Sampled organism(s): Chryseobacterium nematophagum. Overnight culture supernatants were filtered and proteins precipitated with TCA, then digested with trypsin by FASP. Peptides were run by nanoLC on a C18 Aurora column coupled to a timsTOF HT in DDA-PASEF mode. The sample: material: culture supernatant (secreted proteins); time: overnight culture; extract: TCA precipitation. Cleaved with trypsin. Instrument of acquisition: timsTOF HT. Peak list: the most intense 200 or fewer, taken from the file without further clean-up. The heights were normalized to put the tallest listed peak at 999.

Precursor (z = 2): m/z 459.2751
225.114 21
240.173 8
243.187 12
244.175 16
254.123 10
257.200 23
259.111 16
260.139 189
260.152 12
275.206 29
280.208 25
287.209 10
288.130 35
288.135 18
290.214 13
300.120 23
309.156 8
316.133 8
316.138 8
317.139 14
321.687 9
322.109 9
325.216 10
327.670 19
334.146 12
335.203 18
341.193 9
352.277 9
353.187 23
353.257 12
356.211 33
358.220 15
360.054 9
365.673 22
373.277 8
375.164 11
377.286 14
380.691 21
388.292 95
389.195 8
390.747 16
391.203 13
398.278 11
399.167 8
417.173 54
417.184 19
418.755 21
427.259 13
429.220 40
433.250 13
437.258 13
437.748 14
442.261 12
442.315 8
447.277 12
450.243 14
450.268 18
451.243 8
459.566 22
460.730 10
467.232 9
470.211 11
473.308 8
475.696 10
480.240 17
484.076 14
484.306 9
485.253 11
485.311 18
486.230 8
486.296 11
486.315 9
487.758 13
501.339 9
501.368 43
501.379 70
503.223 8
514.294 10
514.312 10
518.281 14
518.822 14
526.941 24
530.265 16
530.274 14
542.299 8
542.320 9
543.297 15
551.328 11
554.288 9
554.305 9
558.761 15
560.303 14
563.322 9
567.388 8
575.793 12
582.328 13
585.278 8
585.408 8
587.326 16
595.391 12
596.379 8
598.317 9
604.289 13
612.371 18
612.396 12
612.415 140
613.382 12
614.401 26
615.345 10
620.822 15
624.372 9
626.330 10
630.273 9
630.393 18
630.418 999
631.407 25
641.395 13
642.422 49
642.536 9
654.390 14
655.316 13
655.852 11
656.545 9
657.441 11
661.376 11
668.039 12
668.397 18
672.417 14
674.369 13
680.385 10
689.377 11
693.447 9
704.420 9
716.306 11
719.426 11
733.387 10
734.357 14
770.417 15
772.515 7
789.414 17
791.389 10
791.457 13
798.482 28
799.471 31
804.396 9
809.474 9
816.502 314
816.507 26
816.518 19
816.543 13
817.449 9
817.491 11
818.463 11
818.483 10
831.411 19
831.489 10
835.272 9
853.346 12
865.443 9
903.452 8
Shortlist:
* TWELLKK (0.95)
PTMs: none | Explained intensity: 52% | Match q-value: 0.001 | Termini: one end was not made by the enzyme
Interpreted peaks: y(2) +KK = 275.21, y(3) +L = 388.29, y(4) +L = 501.38, y(5) +E = 630.42, y(6) +W = 816.50, b(2) +TW = 288.14, b(3) +E = 417.17, b(4) +L = 530.27, y(2)-H2O = 257.20, y(5)-H2O = 612.42, y(5)-NH3 = 613.38, y(6)-H2O = 798.48, y(6)-NH3 = 799.47, b(3)-H2O = 399.17, a(2) = 260.14, prec-H2O++ = 450.27, internal WE = 316.13, internal WELL = 542.30